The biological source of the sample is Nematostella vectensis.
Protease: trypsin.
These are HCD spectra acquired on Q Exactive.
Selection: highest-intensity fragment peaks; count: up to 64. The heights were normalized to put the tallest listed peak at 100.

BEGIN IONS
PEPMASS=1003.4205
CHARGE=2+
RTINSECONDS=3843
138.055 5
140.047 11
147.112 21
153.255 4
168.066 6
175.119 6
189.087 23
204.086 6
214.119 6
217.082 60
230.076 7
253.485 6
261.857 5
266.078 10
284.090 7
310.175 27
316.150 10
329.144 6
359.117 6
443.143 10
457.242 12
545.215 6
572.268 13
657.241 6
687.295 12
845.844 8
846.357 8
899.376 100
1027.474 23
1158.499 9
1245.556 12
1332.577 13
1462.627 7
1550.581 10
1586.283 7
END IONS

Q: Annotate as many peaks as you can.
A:
ion	m/z
y1	147.112
y2	310.175
y3	457.242
y4	572.268
y5	687.295
y7	899.376
y8	1027.474
y9	1158.499
y10	1245.556
y11	1332.577
y14++	845.844
b2	217.082
b3	316.150
b5	545.215
b6-NH3	657.241
a2	189.087
int. VN	214.119
int. ND	230.076
int. VND	329.144
int. NDE	359.117

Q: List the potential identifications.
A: SEVNDESSMKPDDDFYK
Estimated confidence: 99%

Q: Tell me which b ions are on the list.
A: b2, b3 and b5.